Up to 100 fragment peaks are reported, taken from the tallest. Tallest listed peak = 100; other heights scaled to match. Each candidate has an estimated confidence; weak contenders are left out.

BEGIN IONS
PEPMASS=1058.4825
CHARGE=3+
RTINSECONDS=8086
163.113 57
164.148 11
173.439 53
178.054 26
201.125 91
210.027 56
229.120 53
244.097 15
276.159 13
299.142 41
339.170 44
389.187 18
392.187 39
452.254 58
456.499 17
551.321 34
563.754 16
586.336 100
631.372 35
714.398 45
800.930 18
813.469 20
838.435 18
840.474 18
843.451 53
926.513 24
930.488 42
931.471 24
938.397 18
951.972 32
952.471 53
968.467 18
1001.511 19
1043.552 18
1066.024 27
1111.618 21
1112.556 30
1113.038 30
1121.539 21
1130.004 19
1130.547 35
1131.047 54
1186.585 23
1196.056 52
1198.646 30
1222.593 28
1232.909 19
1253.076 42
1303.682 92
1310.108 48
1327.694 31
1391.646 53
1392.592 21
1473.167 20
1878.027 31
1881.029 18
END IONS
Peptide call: no confident match
Observed mass: 3172.426 Da

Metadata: Species: Homo sapiens. The sample: strain: Huh7.5; material: hepatoma cells; treatment: transfected with eYFP-ATZ; extract: GFP-Trap pull-down of eYFP-ATZ. The proteins were cleaved with trypsin. Fragmentation mode: HCD.